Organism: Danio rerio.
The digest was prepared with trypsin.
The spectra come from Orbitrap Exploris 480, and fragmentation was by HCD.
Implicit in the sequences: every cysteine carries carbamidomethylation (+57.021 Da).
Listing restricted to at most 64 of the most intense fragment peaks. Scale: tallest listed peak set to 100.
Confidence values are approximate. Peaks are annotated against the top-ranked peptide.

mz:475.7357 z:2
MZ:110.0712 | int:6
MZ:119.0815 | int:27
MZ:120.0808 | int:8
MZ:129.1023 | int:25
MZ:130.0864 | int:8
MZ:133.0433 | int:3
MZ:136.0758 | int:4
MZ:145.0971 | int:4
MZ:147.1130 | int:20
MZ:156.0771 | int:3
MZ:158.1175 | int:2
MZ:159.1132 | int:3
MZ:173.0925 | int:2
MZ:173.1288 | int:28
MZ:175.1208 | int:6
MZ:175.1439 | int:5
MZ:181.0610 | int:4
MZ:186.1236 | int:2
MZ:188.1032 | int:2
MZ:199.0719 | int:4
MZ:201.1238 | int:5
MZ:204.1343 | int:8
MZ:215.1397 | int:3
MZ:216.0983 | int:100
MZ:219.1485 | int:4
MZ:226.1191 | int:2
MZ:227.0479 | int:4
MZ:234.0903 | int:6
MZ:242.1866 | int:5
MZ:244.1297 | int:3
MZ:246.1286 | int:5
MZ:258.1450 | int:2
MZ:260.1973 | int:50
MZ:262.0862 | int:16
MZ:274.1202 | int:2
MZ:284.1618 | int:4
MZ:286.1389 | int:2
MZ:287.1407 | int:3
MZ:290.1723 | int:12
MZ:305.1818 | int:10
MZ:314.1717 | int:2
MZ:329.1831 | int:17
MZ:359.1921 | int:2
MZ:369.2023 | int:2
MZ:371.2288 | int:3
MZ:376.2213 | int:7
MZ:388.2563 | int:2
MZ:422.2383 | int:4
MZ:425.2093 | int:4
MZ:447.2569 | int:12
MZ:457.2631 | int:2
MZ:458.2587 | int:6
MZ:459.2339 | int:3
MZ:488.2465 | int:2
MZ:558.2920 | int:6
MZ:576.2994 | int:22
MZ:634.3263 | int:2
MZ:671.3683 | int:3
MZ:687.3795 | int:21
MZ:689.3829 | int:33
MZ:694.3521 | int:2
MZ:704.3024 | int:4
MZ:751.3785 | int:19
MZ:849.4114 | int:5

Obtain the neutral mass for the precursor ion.
949.457 Da, the result of (m/z minus 1.00728) times 2.

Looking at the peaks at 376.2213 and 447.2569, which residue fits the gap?
The gap equals 71.0356 and corresponds to alanine (A), which has a residue mass of 71.0371.

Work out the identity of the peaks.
{"147.1130": "y1", "204.1343": "y2", "305.1818": "y3", "376.2213": "y4", "447.2569": "y5", "576.2994": "y6", "689.3829": "y7", "849.4114": "y8", "425.2093": "y8^2", "262.0862": "b2", "129.1023": "y1-18", "130.0864": "y1-17", "186.1236": "y2-18", "359.1921": "y4-17", "558.2920": "y6-18", "671.3683": "y7-18", "234.0903": "a2", "226.1191": "int AAT-18", "244.1297": "int AAT", "314.1717": "int LEA", "133.0433": "Imm-C(cam)"}

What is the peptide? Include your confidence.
{"TCLEAATGK": "almost certain, 99%"}

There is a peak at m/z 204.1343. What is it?
The peak at m/z 204.1343 is y2: the last 2 residues (GK), charge 1+.

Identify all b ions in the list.
b2.

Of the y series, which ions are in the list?
y1, y2, y3, y4, y5, y6, y7 and y8.

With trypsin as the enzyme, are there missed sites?
The peptide contains none.